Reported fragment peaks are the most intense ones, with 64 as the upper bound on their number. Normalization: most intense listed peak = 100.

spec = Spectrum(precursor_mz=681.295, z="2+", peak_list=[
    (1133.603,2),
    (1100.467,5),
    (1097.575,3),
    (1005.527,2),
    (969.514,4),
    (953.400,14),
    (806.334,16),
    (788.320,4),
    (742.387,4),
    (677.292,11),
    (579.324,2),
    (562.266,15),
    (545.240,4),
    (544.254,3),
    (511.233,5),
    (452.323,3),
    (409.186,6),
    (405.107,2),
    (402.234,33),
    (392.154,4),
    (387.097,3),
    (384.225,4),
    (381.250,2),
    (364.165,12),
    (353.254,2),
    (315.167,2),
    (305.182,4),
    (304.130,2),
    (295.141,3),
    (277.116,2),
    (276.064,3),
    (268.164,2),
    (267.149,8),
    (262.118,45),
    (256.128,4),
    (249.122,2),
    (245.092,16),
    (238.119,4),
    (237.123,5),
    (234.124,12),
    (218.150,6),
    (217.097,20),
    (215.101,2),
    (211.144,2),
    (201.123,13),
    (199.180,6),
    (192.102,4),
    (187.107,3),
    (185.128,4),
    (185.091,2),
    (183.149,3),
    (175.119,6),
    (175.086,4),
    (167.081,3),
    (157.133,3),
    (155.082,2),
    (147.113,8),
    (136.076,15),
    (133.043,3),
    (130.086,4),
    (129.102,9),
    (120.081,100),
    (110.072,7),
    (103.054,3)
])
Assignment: FNFFEDC[Carbamidomethyl]PSAK (99%)
PTMs: carbamidomethylation on C7; Calculated monoisotopic mass: 1360.5758 Da; Cleavages seen: 9 of 10; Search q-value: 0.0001; Source protein: T-complex protein 1 subunit eta (NCU09700, Q7S2S6); Residues: 360-370; Taxon: Neurospora crassa; Precursor neutral mass: 1360.575 Da
Annotation: 147.113: y1+; 218.150: y2+; 305.182: y3+; 402.234: y4+; 562.266: y5+; 677.292: y6+; 806.334: y7+; 953.400: y8+; 1100.467: y9+; 262.118: b2+; 409.186: b3+; 129.102: y1-H2O+; 130.086: y1-NH3+; 201.123: y2-NH3+; 384.225: y4-H2O+; 544.254: y5-H2O+; 545.240: y5-NH3+; 788.320: y7-H2O+; 245.092: b2-NH3+; 234.124: a2+; 167.081: internal PS-H2O; 185.091: internal PS; 238.119: internal PSA-H2O; 249.122: internal FE-CO; 256.128: internal PSA; 276.064: internal DC[Carbamidomethyl]; 277.116: internal FE; 387.097: internal EDC[Carbamidomethyl]-H2O; 405.107: internal EDC[Carbamidomethyl]; 120.081: immonium F; 133.043: immonium C(cam)

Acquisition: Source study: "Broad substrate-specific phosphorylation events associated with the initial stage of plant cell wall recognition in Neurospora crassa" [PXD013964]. Sample: Neurospora crassa. The sample: strain: FGSC 2489; genotype: wild type; medium: Vogel's salts, pre-grown on 2% sucrose; treatment: glucomannodextrins; dose: 2 mM; time: 2 minute. The proteins underwent trypsin digestion. Instrument: Q Exactive.